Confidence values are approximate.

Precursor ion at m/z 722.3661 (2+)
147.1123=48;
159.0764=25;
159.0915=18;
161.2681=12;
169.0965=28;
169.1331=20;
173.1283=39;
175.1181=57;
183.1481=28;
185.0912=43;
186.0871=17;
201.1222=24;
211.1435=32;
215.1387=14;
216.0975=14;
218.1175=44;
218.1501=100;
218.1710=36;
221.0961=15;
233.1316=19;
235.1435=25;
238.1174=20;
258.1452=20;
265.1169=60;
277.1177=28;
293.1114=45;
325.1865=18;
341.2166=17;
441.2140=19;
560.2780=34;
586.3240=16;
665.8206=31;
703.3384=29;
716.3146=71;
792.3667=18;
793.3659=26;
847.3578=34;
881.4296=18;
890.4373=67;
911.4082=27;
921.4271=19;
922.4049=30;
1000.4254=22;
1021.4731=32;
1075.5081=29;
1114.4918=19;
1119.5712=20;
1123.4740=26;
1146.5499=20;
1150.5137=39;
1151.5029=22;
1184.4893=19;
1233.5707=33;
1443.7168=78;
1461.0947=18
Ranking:
  LPSAGQGANDMALAK, 0.99
Formula: C60H102N18O21S
Error: -0.8 ppm
Explained intensity: 32%
Bonds covered: 8 of 14
Protein: Cytospin-A (SPECC1L, Q69YQ0)
Protein's organism: Homo sapiens
Assignments:
- 147.1123: y1
- 183.1481: a2
- 201.1222: y2-NH3
- 211.1435: b2
- 216.0975: int(SAG)
- 218.1501: y2
- 665.8206: y14++
- 890.4373: y9
- 911.4082: b10
- 1075.5081: y11
- 1146.5499: y12
- 1233.5707: y13
- 1443.7168: precursor

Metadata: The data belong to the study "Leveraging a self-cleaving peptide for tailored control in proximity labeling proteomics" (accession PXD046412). This one is from Homo sapiens. Recorded for this sample: material: cells; extract: streptavidin pull-down of biotinylated proteins. Cleavage enzyme: trypsin. The instrument used was Q Exactive HF. The software merged each recognised isotope cluster into one peak at charge 1.